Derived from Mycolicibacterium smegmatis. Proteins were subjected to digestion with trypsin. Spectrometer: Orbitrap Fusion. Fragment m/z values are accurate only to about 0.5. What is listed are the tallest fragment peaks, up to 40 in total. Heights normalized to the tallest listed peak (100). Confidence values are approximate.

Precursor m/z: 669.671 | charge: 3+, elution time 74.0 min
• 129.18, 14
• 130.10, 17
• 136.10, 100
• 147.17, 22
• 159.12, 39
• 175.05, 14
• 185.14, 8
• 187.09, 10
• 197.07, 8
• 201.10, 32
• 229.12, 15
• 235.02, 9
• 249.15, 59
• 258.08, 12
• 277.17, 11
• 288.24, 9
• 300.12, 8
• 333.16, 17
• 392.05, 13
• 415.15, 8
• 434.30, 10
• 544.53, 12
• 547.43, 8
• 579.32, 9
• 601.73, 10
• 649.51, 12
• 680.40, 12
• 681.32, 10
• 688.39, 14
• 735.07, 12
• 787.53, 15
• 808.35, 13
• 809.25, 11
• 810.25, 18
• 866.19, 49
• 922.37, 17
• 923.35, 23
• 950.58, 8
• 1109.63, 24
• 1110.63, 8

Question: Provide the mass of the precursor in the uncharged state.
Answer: Using (m/z − 1.00728) × 3, the mass is 2005.991 Da.

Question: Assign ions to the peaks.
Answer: {"y1 +K": 147.17, "y2 +W": 333.16, "y3 +T": 434.30, "y4 +L": 547.43, "y9²⁺": 544.53, "y10²⁺ +D": 601.73, "y12²⁺ +EH": 735.07, "y13²⁺ +F": 808.35, "y14²⁺ +D": 866.19, "b2 +YL": 277.17, "b3 +D": 392.05, "b13²⁺": 787.53, "y1-H2O": 129.18, "y1-NH3": 130.10, "a2": 249.15, "immonium Y": 136.10, "immonium W": 159.12}

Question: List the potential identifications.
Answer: YLDFEHDGRVVELTWK [99%]

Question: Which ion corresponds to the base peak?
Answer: Peak m/z 136.10 -> immonium Y: the immonium ion of tyrosine.

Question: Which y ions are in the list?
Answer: y1, y2, y3, y4, y9, y10, y12, y13 and y14.

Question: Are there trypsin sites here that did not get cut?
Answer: 1; cleavage was missed after R9.